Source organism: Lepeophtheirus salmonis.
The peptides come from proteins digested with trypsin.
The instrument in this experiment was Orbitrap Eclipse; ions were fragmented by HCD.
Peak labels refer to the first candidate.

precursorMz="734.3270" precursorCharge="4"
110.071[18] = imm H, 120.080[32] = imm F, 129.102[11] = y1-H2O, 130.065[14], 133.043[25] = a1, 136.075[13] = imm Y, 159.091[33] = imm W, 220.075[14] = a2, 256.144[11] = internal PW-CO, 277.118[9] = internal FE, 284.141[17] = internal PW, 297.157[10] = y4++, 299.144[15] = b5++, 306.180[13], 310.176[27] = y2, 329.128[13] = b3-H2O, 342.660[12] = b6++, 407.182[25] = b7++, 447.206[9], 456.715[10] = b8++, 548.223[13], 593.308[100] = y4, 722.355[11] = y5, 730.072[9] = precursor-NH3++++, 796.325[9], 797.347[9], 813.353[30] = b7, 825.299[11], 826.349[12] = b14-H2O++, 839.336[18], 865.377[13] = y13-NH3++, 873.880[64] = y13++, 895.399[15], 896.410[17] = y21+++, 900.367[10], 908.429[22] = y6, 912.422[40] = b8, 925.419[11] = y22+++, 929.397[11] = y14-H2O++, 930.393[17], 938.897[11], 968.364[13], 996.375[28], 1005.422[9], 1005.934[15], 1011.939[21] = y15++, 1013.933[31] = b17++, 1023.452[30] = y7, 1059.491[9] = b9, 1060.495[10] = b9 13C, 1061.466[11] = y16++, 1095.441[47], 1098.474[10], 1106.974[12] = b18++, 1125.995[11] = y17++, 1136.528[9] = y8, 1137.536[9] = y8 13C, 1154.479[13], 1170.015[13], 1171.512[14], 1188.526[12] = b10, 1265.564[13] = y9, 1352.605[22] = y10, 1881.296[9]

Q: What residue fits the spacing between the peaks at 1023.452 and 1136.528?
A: Observed difference: 113.076. Matching residue: leucine or isoleucine (L/I). Residue mass: 113.084.

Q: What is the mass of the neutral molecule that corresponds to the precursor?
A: M = (m/z − 1.00728) × 4 = 2933.279 Da.

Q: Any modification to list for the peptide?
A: Yes, it has carbamidomethylation on C1 and carbamidomethylation on C12.

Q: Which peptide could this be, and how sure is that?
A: C[Carbamidomethyl]SVLHSEVFEPC[Carbamidomethyl]HSEIDWEPWYK
Confidence in the match: 99%

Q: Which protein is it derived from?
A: (salmon louse) hypothetical protein (LSAA_262, A0A817FCE1), residues 1158 to 1180; the same sequence is also encoded elsewhere (other genes: 1).

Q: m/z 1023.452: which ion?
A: The annotation at m/z 1023.452 is y7, which stands for the last 7 residues (DWEPWYK), charge 1+.